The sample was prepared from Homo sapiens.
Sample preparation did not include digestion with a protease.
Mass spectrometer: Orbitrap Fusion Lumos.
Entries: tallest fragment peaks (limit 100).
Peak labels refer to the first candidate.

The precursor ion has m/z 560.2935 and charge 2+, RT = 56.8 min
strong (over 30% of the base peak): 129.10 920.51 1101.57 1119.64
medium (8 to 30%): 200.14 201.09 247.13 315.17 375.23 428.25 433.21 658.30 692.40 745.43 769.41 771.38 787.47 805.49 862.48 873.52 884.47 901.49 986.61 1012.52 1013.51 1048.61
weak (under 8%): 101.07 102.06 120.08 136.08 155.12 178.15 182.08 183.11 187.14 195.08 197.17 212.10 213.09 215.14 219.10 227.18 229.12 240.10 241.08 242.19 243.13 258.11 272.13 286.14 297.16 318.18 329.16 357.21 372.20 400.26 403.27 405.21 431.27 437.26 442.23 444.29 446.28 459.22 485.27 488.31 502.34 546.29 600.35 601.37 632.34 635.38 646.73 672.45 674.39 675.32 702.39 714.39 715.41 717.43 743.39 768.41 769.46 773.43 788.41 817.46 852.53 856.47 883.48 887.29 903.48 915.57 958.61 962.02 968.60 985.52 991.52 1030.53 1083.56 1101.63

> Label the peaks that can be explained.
[(862.48, "y(7)"), (884.47, "b(7)-NH3"), (658.30, "b(5)-NH3"), (771.38, "b(6)-NH3"), (1012.52, "b(8)-H2O"), (201.09, "y(2)-H2O"), (1013.51, "b(8)-NH3"), (901.49, "b(7)"), (991.52, "y(8)"), (120.08, "F immonium"), (715.41, "y(6)"), (788.41, "b(6)"), (1030.53, "b(8)"), (883.48, "b(7)-H2O"), (258.11, "b(2)"), (102.06, "E immonium"), (219.10, "y(2)"), (240.10, "b(2)-H2O"), (241.08, "b(2)-NH3"), (601.37, "y(5)"), (329.16, "b(5)-H2O++"), (675.32, "b(5)"), (101.07, "a(1)")]

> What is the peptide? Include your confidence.
QEFNRLLEA
Match probability: 99%
Close rivals: -
Probable co-eluting peptide: AKDIGFIKLD/2 at m/z 560.32, with b(2) 200.14, y(2) 247.13, b(3) 315.17, y(3) 375.23, b(4) 428.25, b(5) 485.27, y(4) 488.31, b(6) 632.34, y(5) 635.38, y(6) 692.40, b(7) 745.43, y(7) 805.49, b(8) 873.52, y(8) 920.51, b(9) 986.61, y(9) 1048.61